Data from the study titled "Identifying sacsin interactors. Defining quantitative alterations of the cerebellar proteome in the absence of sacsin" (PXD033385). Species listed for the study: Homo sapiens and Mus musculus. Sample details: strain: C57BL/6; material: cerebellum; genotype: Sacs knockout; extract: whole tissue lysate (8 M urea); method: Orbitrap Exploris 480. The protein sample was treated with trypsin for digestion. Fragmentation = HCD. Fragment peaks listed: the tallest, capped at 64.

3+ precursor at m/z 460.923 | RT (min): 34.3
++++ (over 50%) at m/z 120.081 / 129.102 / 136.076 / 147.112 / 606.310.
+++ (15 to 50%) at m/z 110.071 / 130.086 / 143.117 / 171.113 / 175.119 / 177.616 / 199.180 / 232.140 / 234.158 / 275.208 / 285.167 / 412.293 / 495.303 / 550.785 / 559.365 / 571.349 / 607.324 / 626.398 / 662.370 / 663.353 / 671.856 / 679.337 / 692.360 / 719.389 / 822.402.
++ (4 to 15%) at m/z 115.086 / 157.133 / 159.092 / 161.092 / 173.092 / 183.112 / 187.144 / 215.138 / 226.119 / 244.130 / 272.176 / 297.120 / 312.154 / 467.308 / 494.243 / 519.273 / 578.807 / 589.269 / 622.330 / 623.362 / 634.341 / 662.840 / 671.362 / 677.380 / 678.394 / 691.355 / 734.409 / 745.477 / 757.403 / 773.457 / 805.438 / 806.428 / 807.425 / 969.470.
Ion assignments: {"120.081": "imm(F)", "129.102": "y(1)-H2O", "130.086": "y(1)-NH3", "147.112": "y(1)", "183.112": "b(2)-NH3", "275.208": "y(2)", "412.293": "b(4)", "519.273": "y(4)", "559.365": "b(5)", "606.310": "y(5)", "662.370": "b(6)", "719.389": "y(6)", "822.402": "y(7)", "969.470": "y(8)"}
Assignment: KAVLFCLSEDKK (prob. 99%)
Chemical formula: C62H105N15O18S | Calculated mass: 1379.7483 Da | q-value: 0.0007